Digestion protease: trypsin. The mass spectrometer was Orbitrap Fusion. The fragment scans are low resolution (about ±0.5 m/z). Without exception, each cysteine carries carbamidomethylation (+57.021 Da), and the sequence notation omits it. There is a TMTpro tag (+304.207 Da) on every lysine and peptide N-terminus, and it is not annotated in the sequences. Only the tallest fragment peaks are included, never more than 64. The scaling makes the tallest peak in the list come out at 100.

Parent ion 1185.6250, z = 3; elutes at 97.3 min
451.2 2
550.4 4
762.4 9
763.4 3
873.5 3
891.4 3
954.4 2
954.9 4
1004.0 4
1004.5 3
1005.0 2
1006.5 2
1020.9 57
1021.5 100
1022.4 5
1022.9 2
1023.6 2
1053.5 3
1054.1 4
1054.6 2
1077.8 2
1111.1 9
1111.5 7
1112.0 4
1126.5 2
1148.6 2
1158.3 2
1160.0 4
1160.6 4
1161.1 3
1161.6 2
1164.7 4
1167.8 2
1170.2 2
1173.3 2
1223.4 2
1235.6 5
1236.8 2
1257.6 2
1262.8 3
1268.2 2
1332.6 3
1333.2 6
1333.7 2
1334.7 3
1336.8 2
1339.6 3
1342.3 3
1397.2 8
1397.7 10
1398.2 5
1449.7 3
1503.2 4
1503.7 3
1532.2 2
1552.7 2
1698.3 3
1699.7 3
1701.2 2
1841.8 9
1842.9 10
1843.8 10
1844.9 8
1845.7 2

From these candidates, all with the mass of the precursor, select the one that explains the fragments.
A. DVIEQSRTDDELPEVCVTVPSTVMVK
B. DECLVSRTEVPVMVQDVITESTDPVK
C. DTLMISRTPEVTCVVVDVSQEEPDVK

Candidate C.

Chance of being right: 0.99
Ions assigned: y1+ = 451.2; y2+ = 550.4; y4+ = 762.4; y4+ isotope = 763.4; y5-H2O+ = 873.5; y5+ = 891.4; b15++ = 1004.0; y6+ = 1020.9; b16++ = 1053.5; b17++ = 1111.1; y7+ = 1148.6; b18++ = 1160.6; y8+ = 1235.6; b20++ = 1268.2; b21++ = 1332.6; y9+ = 1334.7; b22++ = 1397.7; y10+ = 1449.7; b24++ = 1503.2; b25++ = 1552.7